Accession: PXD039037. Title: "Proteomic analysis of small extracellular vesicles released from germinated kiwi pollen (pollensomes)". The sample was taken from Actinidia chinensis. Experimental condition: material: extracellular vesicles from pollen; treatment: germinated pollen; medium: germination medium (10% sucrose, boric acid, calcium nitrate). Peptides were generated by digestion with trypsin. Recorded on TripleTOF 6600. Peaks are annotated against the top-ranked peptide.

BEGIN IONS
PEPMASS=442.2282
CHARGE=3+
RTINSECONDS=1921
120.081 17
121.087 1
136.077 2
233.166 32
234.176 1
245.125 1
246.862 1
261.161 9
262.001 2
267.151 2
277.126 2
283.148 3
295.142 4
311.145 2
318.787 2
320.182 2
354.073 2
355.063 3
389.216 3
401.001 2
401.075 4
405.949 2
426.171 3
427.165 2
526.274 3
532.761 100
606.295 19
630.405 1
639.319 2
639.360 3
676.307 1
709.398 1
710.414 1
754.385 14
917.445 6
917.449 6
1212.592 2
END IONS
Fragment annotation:
  389.216 y(5)
  526.274 y(6)
  639.360 y(7)
  320.182 y(7)++
  754.385 y(8)
  917.449 y(9)
  532.761 y(10)++
  606.295 y(11)++
  261.161 b(2)
  233.166 a(2)
  267.151 FF-CO internal
  295.142 FF internal
  120.081 F immonium
  136.077 Y immonium
Assignment: LFFYDLHGGGAK (99%)
Modifications: none; Elemental formula: C64H89N15O16; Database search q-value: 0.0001